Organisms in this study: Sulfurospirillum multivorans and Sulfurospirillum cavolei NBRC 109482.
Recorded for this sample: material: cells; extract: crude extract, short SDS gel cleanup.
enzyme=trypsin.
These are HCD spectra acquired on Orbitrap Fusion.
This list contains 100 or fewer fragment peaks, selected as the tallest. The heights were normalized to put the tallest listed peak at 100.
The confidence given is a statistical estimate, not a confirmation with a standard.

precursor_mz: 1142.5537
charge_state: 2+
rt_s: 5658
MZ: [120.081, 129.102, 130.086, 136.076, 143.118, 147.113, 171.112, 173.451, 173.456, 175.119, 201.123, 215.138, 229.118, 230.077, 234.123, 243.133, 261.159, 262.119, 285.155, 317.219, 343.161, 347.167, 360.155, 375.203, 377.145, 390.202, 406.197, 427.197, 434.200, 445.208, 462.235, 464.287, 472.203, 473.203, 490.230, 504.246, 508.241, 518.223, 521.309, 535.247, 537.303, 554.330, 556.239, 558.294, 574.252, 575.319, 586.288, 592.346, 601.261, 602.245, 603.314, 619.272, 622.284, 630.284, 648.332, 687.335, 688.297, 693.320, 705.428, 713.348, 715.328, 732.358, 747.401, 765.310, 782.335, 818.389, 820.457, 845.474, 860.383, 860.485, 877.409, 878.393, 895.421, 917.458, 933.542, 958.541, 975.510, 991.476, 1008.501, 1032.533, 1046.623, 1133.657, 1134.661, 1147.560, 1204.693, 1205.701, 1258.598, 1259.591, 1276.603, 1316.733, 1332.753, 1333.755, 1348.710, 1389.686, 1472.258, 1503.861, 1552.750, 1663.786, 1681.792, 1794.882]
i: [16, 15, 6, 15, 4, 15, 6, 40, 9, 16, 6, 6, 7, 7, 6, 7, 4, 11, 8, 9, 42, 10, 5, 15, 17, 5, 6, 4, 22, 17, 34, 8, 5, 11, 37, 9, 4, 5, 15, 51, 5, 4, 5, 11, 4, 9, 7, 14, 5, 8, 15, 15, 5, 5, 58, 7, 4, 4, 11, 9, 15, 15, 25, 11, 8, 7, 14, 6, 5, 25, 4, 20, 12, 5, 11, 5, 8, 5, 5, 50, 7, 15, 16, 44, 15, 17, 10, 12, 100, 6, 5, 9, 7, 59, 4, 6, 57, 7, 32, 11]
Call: LDNFLEYIEDGDLVITSGDR
Estimated probability: 0.99
PTMs: none
Elemental formula: C100H154N24O37
Calculated monoisotopic mass: 2283.0907 Da
Precursor mass error: +1.0 ppm
Share of listed intensity explained: 68%
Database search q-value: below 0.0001
Neutral mass: 2283.093 Da
Order taken from the database: L1-D2, G18-D19
Ions assigned: 120.081 [imm(F)] | 136.076 [imm(Y)] | 175.119 [y1+] | 201.123 [a2+] | 215.138 [internal IT] | 229.118 [b2+] | 230.077 [internal DN] | 234.123 [internal NF-CO] | 243.133 [internal LE] | 261.159 [internal FL] | 262.119 [internal NF] | 343.161 [b3+] | 347.167 [y3+] | 375.203 [internal NFL] | 377.145 [internal DNF] | 390.202 [internal FLE] | 406.197 [internal LEY] | 434.200 [y4+] | 462.235 [a4+] | 473.203 [b4-NH3+] | 490.230 [b4+] | 504.246 [internal NFLE] | 518.223 [y5-NH3+] | 535.247 [y5+] | 575.319 [a5+] | 586.288 [b5-NH3+] | 603.314 [b5+] | 648.332 [y6+] | 715.328 [b6-NH3+] | 732.358 [b6+] | 747.401 [y7+] | 860.485 [y8+] | 877.409 [b7-H2O+] | 878.393 [b7-NH3+] | 895.421 [b7+] | 975.510 [y9+] | 991.476 [b8-NH3+] | 1008.501 [b8+] | 1032.533 [y10+] | 1147.560 [y11+] | 1258.598 [y12-H2O+] | 1259.591 [y12-H2O+ M+1] | 1276.603 [y12+] | 1389.686 [y13+] | 1552.750 [y14+] | 1663.786 [y15-H2O+] | 1681.792 [y15+] | 1794.882 [y16+]